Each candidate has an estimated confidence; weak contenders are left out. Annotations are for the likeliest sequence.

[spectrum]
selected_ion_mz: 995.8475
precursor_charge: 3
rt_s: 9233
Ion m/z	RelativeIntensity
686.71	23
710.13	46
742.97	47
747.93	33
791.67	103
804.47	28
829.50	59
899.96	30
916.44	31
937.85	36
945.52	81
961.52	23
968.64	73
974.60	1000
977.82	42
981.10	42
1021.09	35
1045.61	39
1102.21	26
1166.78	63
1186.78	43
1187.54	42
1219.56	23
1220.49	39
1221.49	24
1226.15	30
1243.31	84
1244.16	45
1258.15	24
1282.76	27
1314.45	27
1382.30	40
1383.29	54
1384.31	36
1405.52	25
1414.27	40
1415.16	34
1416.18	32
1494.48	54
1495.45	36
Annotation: 899.96 [y11++], 916.44 [b12++], 945.52 [b6], 981.10 [b13++], 1021.09 [y13++], 1045.61 [b14++], 1102.21 [b15++], 1258.15 [y17++], 1314.45 [y18++]
Hits:
#1 (+229.16)-QITEEDLEGK(+229.16)TEEEIEM(+15.99)MK(+229.16) (50%)
#2 (+229.16)-QITEEDLEGK(+229.16)TEEEIEMM(+15.99)K(+229.16) (50%)
From protein: U4/U6.U5 small nuclear ribonucleoprotein 27 kDa protein (SNRNP27, Q8WVK2)
Location: 87-105
Species: Homo sapiens
Observed mass: 2984.521 Da

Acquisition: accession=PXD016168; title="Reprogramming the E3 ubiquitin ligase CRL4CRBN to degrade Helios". The sample was taken from Homo sapiens. The sample: run type: fraction series; strain: Jurkat; material: cells; health: T-cell acute lymphoblastic leukemia cell line; time: 4 hours; tmt channels: vehicle (DMSO) x3, ALV1 1 µM, ALV2 1 µM; fraction: 6. The proteins had been digested by trypsin. MS instrument: Orbitrap Fusion Lumos | fragmentation: CID. Fragment masses are of low resolution, good to about 0.5 m/z.